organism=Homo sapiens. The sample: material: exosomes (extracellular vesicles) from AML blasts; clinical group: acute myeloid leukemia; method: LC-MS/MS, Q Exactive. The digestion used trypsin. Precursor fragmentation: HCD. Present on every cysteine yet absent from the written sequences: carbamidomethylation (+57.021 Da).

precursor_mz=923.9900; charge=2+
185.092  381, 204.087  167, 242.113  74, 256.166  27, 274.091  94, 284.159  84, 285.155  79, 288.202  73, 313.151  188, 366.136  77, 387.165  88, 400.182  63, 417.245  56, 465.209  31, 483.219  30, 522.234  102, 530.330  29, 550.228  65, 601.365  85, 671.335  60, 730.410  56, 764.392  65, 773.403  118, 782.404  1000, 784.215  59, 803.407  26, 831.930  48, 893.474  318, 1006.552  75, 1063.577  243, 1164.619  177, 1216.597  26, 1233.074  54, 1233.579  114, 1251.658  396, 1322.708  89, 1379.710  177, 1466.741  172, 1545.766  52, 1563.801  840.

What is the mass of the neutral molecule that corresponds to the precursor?
1845.965 Da, from (m/z − 1.00728) × 2.

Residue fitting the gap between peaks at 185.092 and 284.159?
Here the gap is 99.067, a match for valine (V) with its residue mass of 99.068.

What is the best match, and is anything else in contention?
{"[Acetyl]-AAVPSGASTGIYEALELR": "almost certain"}

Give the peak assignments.
288.202 y2
417.245 y3
530.330 y4
601.365 y5
730.410 y6
893.474 y7
1006.552 y8
1063.577 y9
1164.619 y10
1251.658 y11
1322.708 y12
1379.710 y13
1466.741 y14
1563.801 y15
782.404 y15(2+)
831.930 y16(2+)
185.092 b2
284.159 b3
1545.766 y15-18
773.403 y15-18(2+)
256.166 a3
242.113 internal PSG
313.151 internal PSGA
400.182 internal PSGAS

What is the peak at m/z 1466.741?
Assignment for m/z 1466.741: y14, i.e. the last 14 residues (SGASTGIYEALELR), charge 1+.

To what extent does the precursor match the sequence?
A theoretical m/z of 923.9809 puts the error at +9.9 ppm.